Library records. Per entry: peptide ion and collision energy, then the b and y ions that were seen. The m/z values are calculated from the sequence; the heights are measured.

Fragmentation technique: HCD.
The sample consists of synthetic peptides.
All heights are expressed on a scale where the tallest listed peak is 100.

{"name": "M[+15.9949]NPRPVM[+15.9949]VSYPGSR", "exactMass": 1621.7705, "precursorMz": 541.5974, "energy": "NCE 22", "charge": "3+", "mz_array": [208.616, 262.086, 290.148, 319.172, 356.184, 416.225, 429.702, 456.716, 479.236, 515.240, 522.752, 554.776, 579.289, 604.284, 632.827, 666.321, 681.353, 711.361, 738.375, 765.389, 858.396, 912.424, 957.464], "intensity_array": [11, 26, 4, 1, 2, 40, 29, 4, 16, 4, 14, 2, 18, 4, 3, 20, 100, 4, 8, 14, 1, 3, 2], "assignment": ["y4^2+", "b2", "y5^2+", "y3", "b6^2+", "y4", "b7^2+", "y8^2+", "b8^2+", "b4", "b9^2+", "y10^2+", "y5", "b10^2+", "y11^2+", "y6", "y12^2+", "b6", "y13^2+", "y7", "b7", "y8", "b8"]}

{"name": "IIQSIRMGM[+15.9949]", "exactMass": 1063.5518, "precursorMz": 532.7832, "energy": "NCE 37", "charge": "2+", "mz_array": [166.053, 223.075, 227.175, 510.216, 623.300, 710.332, 838.391, 951.475], "intensity_array": [100, 8, 3, 3, 2, 8, 9, 2], "assignment": ["y1", "y2", "b2", "y4", "y5", "y6", "y7", "y8"]}

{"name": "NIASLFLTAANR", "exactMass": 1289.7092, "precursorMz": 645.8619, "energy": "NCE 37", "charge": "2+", "mz_array": [175.119, 228.134, 299.171, 386.203, 431.236, 532.284, 645.368, 646.356, 792.436, 905.520, 992.552, 1063.589], "intensity_array": [67, 85, 21, 10, 21, 36, 78, 100, 59, 17, 51, 95], "assignment": ["y1", "b2", "b3", "b4", "y4", "y5", "y6", "b6", "y7", "y8", "y9", "y10"]}

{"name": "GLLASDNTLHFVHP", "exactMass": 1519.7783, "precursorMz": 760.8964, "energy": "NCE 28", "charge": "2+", "mz_array": [116.071, 171.113, 253.130, 284.197, 499.266, 583.783, 619.302, 636.325, 675.844, 703.365, 732.386, 1022.527, 1079.527, 1166.559, 1237.596, 1268.663, 1405.722], "intensity_array": [46, 21, 42, 84, 17, 25, 46, 31, 54, 100, 17, 20, 20, 49, 29, 41, 15], "assignment": ["y1", "b2", "y2", "b3", "y4", "y10^2+", "y11^2+", "y5", "y12^2+", "b13^2+", "y13^2+", "b10", "y9", "y10", "y11", "b12", "b13"]}

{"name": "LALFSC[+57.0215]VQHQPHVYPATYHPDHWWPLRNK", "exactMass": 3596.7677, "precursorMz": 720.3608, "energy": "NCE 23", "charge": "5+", "mz_array": [147.113, 185.128, 261.156, 298.213, 314.200, 407.240, 450.235, 495.921, 500.280, 550.276, 568.809, 627.394, 639.988, 674.849, 692.344, 694.343, 709.854, 727.366, 743.379, 750.702, 759.388, 791.412, 805.403, 813.473, 821.395, 840.919, 867.081, 875.434, 889.446, 893.775, 929.108, 959.479, 991.134], "intensity_array": [4, 45, 3, 22, 28, 8, 2, 3, 18, 2, 7, 100, 8, 31, 11, 8, 7, 6, 6, 11, 5, 7, 5, 8, 6, 6, 20, 6, 4, 6, 19, 9, 5], "assignment": ["y1", "b2", "y2", "b3", "y5^2+", "y6^2+", "y10^3+", "y11^3+", "y7^2+", "y12^3+", "y8^2+", "y5", "y15^3+", "y10^2+", "b6", "y16^3+", "b12^2+", "y17^3+", "y11^2+", "b19^3+", "b13^2+", "b7", "y19^3+", "y6", "b21^3+", "b14^2+", "b22^3+", "y13^2+", "b15^2+", "y21^3+", "b23^3+", "y15^2+", "b24^3+"]}

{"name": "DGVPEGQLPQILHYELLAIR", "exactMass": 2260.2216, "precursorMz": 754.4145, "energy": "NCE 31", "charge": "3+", "mz_array": [173.056, 175.119, 272.124, 288.203, 359.240, 369.177, 472.324, 507.790, 564.332, 585.408, 620.874, 684.904, 714.451, 733.430, 789.972, 854.001, 877.514, 882.512, 947.033, 995.560, 1014.573, 1127.657, 1240.741, 1368.800, 1465.853, 1578.937], "intensity_array": [13, 11, 15, 2, 5, 1, 5, 13, 6, 9, 3, 3, 13, 100, 28, 3, 30, 57, 21, 62, 33, 24, 8, 4, 43, 2], "assignment": ["b2", "y1", "b3", "y2", "y3", "b4", "y4", "y8^2+", "y9^2+", "y5", "y10^2+", "y11^2+", "y6", "y12^2+", "y13^2+", "y14^2+", "y7", "y15^2+", "y16^2+", "y17^2+", "y8", "y9", "y10", "y11", "y12", "y13"]}

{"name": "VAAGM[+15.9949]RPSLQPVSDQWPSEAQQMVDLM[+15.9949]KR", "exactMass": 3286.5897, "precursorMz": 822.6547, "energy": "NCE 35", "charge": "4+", "mz_array": [171.113, 175.119, 242.150, 303.214, 450.242, 450.249, 514.271, 562.798, 563.333, 602.308, 618.315, 678.360, 726.353, 774.879, 777.429, 786.393, 867.919, 899.477, 908.469, 1027.535, 1032.978, 1036.528, 1131.038, 1164.586, 1235.624, 1451.698, 1548.751], "intensity_array": [87, 47, 22, 15, 11, 11, 32, 22, 44, 8, 17, 36, 18, 100, 37, 26, 19, 36, 36, 96, 14, 23, 18, 17, 18, 8, 39], "assignment": ["b2", "y1", "b3", "y2", "b9^2+", "y3", "b10^2+", "b11^2+", "y4", "b6", "y10^2+", "y5", "y12^2+", "y13^2+", "y6", "b8", "y14^2+", "b9", "y7", "b10", "y17^2+", "y8", "y19^2+", "y9", "y10", "y12", "y13"]}

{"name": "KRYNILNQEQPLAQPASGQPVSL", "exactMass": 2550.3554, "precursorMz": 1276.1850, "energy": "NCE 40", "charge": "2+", "mz_array": [132.102, 219.134, 285.203, 318.202, 415.255, 448.267, 562.310, 675.394, 692.870, 749.412, 784.931, 788.478, 848.960, 855.457, 902.521, 1030.579, 1159.622, 1287.680, 1568.854], "intensity_array": [8, 51, 13, 9, 100, 6, 18, 18, 10, 6, 9, 25, 6, 23, 33, 19, 59, 32, 5], "assignment": ["y1", "y2", "b2", "y3", "y4", "b3", "b4", "b5", "b11^2+", "b12^2+", "b13^2+", "b6", "b14^2+", "y9", "b7", "b8", "b9", "b10", "b13"]}

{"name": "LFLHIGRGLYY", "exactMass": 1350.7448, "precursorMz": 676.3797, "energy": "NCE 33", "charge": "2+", "mz_array": [182.081, 261.160, 345.145, 374.244, 419.258, 447.769, 489.761, 504.311, 511.303, 546.303, 585.843, 619.838, 624.387, 671.351, 681.408, 728.373, 837.509, 841.457, 894.531, 978.516, 1007.615, 1091.600, 1170.678, 1238.668], "intensity_array": [12, 46, 12, 6, 1, 12, 81, 11, 20, 19, 9, 11, 7, 3, 1, 83, 2, 100, 6, 80, 13, 38, 3, 5], "assignment": ["y1", "b2", "y2", "b3", "b7^2+", "b8^2+", "y8^2+", "b9^2+", "b4", "y9^2+", "b10^2+", "y10^2+", "b5", "y5", "b6", "y6", "b7", "y7", "b8", "y8", "b9", "y9", "b10", "y10"]}